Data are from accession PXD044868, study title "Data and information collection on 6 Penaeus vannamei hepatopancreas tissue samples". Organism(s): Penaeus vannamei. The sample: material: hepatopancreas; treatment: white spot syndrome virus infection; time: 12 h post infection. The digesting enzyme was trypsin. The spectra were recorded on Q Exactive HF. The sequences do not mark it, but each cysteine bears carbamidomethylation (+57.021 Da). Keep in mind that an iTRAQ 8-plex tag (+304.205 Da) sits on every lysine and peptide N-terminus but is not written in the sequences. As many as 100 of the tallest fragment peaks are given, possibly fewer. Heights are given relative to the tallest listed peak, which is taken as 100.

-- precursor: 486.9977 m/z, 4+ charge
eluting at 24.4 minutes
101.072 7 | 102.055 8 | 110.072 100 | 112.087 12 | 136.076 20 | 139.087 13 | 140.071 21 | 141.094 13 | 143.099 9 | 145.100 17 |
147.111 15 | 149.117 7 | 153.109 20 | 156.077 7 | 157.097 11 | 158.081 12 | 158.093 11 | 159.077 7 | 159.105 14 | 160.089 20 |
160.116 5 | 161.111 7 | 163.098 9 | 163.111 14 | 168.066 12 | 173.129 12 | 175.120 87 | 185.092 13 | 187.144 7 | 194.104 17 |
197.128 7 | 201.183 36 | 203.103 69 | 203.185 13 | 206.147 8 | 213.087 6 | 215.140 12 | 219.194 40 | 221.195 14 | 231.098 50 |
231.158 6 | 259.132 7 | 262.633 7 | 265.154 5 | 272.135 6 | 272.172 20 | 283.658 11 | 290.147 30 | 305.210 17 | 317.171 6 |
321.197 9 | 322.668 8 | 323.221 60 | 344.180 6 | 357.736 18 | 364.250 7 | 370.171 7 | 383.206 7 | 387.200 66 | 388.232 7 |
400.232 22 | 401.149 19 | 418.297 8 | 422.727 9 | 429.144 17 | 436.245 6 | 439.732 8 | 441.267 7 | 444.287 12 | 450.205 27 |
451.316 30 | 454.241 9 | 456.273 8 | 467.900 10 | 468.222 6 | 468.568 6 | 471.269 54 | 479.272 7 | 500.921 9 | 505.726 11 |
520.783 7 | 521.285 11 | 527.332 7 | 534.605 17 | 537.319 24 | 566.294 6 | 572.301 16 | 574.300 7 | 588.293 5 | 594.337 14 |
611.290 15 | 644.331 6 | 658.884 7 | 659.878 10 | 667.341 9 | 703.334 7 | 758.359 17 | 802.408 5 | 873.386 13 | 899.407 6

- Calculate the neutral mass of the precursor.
  Mass (neutral) 1943.962 Da, computed as (m/z − 1.00728) × 4.

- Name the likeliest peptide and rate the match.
  #1 TELTVSHDFSHPN(deam)R [98%]

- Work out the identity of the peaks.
  175.120 y1, 290.147 y2, 387.200 y3, 194.104 y3^2, 262.633 y4^2, 611.290 y5, 758.359 y6, 873.386 y7, 505.726 y8^2, 158.093 y1-NH3, 272.135 y2-H2O, 370.171 y3-NH3, 344.180 internal ELT, 102.055 imm. E, 110.072 imm. H, 112.087 imm. R-NH3

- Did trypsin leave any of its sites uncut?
  Count: 0.